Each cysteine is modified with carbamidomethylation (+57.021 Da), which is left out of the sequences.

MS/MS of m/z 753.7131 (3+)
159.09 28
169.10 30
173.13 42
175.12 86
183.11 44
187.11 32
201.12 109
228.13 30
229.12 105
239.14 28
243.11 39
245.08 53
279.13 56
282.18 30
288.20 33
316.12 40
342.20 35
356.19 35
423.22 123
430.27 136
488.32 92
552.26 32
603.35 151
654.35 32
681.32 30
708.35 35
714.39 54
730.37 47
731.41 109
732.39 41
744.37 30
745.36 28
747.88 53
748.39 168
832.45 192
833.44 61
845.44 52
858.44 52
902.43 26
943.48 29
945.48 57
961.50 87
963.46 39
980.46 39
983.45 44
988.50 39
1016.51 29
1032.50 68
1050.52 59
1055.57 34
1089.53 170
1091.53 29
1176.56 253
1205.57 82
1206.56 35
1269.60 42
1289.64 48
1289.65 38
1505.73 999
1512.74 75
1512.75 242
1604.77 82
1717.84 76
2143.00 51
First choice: VSLNQIDEALSGSSGFSHPSVK (99%)
Mods: none
Molecular formula: C97H155N27O35
Bond coverage: 13 of 21
Protein match: RNB domain-containing protein (SMACR_07544, A0A8S8ZWR5)
Protein positions: 860-881
Neutral mass: 2258.117 Da
Stretches of unproven order: V1-S2, N4-Q5, E8-A9, G15-F16, S17-H18, P19-K22
Assignments: 430.27 y4+ | 654.35 y6+ | 858.44 y8+ | 945.48 y9+ | 1032.50 y10+ | 1089.53 y11+ | 1176.56 y12+ | 1289.65 y13+ | 745.36 y15++ | 1604.77 y16+ | 1717.84 y17+ | 980.46 y19++ | 187.11 b2+ | 2143.00 y21-NH3+ | 169.10 b2-H2O+ | 282.18 b3-H2O+ | 316.12 int DEA | 356.19 int LNQ

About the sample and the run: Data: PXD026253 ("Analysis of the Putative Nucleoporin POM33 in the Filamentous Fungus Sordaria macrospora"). The sample was sourced from Sordaria macrospora. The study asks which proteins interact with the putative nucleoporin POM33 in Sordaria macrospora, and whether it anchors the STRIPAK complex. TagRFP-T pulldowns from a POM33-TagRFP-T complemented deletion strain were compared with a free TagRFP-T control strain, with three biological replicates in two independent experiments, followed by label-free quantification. Recorded for this sample: material: mycelium; medium: biomalt maize medium (BMM), liquid; time: 3 days growth; extract: anti-TagRFP-T pulldown, in-gel tryptic digest. The protein sample was treated with trypsin for digestion. The instrument in this experiment was Q Exactive HF. Fragments with a clear isotope pattern were recalculated as singly charged ions.